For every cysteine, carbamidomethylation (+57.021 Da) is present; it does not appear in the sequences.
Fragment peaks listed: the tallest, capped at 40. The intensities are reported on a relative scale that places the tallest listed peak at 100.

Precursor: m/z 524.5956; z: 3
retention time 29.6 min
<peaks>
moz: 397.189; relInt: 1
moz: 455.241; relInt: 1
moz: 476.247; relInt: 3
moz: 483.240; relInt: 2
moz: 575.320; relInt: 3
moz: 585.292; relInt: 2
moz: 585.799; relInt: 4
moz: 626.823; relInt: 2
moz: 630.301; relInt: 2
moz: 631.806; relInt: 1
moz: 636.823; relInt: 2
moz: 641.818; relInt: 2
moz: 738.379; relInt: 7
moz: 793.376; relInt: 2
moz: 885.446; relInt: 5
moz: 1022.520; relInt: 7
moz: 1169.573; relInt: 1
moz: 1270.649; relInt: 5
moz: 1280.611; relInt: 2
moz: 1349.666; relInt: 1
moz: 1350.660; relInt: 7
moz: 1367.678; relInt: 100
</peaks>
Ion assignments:
  1367.678 y11
  738.379 y6
  1350.660 y11-NH3
  885.446 y7
  575.320 y5
  476.247 y4
  630.301 internal PTFHF
  585.292 y9(2+)
  1169.573 y9
  1349.666 y11-H2O
Candidate peptides: {"GFPTFHFYVNQSK": "99%"}
PTMs: none | Chemical formula: C76H102N18O19 | Share of listed intensity explained: 81% | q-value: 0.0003 | Precursor neutral mass: 1570.765 Da | Order not fixed by the main ion series: G1-F2, P3-T4, F5-H6, N10-K13

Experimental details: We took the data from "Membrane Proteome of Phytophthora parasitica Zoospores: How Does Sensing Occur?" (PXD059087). Sample species: Phytophthora nicotianae. The sample: material: zoospore flagella membrane fraction; time: zoospore stage; medium: V8 liquid medium, then 2% water agar for 7 days, zoospores released in water; extract: membrane-enriched (Mem-PER), SDS-PAGE gel band in-gel tryptic digest. The peptides result from digestion with trypsin. Measurements were performed with timsTOF Pro as the instrument.